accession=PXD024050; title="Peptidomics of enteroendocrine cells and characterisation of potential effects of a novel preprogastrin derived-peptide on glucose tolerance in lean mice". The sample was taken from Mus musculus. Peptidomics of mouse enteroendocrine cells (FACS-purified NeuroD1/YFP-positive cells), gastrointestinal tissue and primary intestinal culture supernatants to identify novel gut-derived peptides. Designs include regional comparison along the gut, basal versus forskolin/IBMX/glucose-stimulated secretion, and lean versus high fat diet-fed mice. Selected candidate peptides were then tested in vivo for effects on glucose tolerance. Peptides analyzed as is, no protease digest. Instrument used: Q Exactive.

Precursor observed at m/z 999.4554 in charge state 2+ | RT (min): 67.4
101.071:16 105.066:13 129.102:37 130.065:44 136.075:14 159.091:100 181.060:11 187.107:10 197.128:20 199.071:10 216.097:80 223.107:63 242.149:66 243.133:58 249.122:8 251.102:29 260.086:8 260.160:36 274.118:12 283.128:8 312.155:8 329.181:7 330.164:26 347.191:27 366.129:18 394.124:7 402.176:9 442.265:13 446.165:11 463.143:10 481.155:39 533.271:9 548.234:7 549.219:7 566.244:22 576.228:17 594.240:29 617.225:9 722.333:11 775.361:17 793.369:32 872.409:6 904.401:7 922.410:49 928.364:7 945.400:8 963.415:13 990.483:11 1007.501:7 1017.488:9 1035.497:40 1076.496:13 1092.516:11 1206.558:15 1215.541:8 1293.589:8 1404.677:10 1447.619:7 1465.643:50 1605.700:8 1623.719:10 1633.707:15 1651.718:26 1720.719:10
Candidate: SYDDLKAELGNSGDWSQI (near certain)
Molecular formula: C86H128N22O33 | Monoisotopic mass: 1996.9014 Da | Error: -2.6 ppm | Matched intensity: 82% | Backbone bonds with an ion: 14 of 17 | Protein match: Villin-1 (Vil1, Q62468) | Residues the ladder does not order: S1-Y2, G13-D14, Q17-I18
Fragment annotation:
260.160 y2
347.191 y3
533.271 y4
963.415 y9
1076.496 y10
1404.677 y13
251.102 b2
366.129 b3
481.155 b4
594.240 b5
722.333 b6
793.369 b7
922.410 b8
1035.497 b9
1092.516 b10
1206.558 b11
1293.589 b12
1465.643 b14
1651.718 b15
242.149 y2-H2O
243.133 y2-NH3
329.181 y3-H2O
330.164 y3-NH3
945.400 y9-H2O
463.143 b4-H2O
576.228 b5-H2O
775.361 b7-H2O
904.401 b8-H2O
1017.488 b9-H2O
1447.619 b14-H2O
1633.707 b15-H2O
223.107 a2
566.244 a5
1007.501 a9
1623.719 a15
216.097 int. SQ
260.086 int. SGD
274.118 int. WS
394.124 int. YDD
402.176 int. WSQ
442.265 int. LKAE
446.165 int. SGDW
101.071 imm. Q
136.075 imm. Y
159.091 imm. W